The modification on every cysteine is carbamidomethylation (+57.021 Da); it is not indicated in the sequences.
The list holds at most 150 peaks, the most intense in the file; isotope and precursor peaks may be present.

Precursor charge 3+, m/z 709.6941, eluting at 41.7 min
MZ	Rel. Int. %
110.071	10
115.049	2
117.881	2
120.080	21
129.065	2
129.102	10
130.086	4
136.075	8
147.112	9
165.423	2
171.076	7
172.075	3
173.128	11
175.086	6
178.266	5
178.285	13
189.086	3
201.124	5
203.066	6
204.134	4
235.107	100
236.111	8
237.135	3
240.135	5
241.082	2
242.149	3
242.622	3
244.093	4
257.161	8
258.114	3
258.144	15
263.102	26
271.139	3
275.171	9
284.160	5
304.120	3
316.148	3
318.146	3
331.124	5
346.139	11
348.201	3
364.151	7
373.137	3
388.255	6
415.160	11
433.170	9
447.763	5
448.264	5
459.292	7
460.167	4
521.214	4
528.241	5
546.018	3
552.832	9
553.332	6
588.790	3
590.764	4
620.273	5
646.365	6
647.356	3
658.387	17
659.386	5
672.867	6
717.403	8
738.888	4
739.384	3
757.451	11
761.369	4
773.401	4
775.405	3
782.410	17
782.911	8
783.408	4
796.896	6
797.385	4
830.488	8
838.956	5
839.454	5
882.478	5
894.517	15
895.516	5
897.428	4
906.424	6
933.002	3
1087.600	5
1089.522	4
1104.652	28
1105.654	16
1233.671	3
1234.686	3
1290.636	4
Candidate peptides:
- DFTSLSDQEPLHVAQALQK - very high, 99%
Elemental formula: C93H147N25O32
Share of listed intensity explained: 75%
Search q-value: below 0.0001
Protein's organism: Homo sapiens
Precursor neutral mass: 2126.060 Da
Identified fragments:
mz,ion
147.112,y1 +K
275.171,y2 +Q
388.255,y3 +L
459.292,y4 +A
658.387,y6 +AQ
757.451,y7 +V
894.517,y8 +H
447.763,y8^2+
1104.652,y10 +PL
552.832,y10^2+
738.888,y13^2+ +DQE
782.410,y14^2+ +S
838.956,y15^2+ +L
882.478,y16^2+ +S
933.002,y17^2+ +T
263.102,b2 +DF
364.151,b3 +T
129.102,y1-18
130.086,y1-17
257.161,y2-18
258.144,y2-17
672.867,y12-17^2+
773.401,y14-18^2+
346.139,b3-18
433.170,b4-18
235.107,a2
171.076,int. TS-18
173.128,int. SL-28
189.086,int. TS
201.124,int. SL
203.066,int. SD
237.135,int. HV
242.149,int. LQ
244.093,int. DQ
271.139,int. AQA
316.148,int. LSD
331.124,int. SDQ
348.201,int. PLH
373.137,int. DQE
460.167,int. SDQE
646.365,int. PLHVAQ
110.071,immonium H
120.080,immonium F
236.111,a2 iso1
448.264,y8^2+ iso1
553.332,y10^2+ iso1
659.386,y6 iso1
739.384,y13^2+ iso1
782.911,y14^2+ iso1
783.408,y14^2+ iso2
839.454,y15^2+ iso1
895.516,y8 iso1
1105.654,y10 iso1

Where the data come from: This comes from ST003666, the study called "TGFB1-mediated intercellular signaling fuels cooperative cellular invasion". This one is from Homo sapiens. The study asks how leader and follower cell subpopulations, isolated from a collectively invading cancer cell population by image-guided selection (SaGA), communicate during cooperative invasion. Conditioned media from the two subpopulations were compared by label-free proteomics to define differences in their secreted proteins. Sample details: material: conditioned medium; strain: follower subpopulation. The proteins were cleaved with trypsin. Fragmentation: HCD; instrument: Thermo Orbitrap Fusion Lumos Tribrid.